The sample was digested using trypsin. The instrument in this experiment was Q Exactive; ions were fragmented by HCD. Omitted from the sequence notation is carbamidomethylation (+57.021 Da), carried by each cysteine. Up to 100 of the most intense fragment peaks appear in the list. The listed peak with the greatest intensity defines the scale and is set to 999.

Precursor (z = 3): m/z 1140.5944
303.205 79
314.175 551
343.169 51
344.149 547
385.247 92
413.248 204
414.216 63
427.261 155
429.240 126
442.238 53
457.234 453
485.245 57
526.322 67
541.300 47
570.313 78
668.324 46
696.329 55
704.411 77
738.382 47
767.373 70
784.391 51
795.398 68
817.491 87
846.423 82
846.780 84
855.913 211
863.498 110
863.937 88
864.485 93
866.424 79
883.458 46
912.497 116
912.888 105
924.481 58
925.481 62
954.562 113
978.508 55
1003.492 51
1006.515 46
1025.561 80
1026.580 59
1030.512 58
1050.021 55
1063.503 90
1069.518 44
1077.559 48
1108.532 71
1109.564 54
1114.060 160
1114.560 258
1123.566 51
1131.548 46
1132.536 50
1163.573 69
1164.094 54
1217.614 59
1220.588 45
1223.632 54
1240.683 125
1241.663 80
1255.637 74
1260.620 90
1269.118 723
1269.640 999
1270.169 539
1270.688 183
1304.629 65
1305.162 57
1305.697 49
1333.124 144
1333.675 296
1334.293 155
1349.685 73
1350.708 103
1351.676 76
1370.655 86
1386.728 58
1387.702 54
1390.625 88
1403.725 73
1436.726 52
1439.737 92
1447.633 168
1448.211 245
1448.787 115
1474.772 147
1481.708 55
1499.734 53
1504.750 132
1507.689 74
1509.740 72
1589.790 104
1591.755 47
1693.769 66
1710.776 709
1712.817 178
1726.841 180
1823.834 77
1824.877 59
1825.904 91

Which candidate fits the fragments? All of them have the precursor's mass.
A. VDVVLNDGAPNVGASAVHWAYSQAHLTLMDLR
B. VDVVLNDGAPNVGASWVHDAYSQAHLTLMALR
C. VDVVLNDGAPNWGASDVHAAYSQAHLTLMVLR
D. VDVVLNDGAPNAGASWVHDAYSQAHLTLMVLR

It is B, VDVVLNDGAPNVGASWVHDAYSQAHLTLMALR.

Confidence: almost certain, 99%
Peak labels:
314.175: b3
413.248: b4
526.322: b5
704.411: y6
795.398: y14++
817.491: y7
863.937: y15++
866.424: b9-NH3
883.458: b9
954.562: y8
1006.515: y17++
1050.021: y18++
1114.060: y20++
1114.560: y20++ iso1
1163.573: y21++
1223.632: y11-NH3
1240.683: y11
1260.620: y23-NH3++
1269.118: y23++
1304.629: b14-NH3
1386.728: y12-NH3
1403.725: y12
1474.772: y13
1589.790: y14
1726.841: y15
1825.904: y16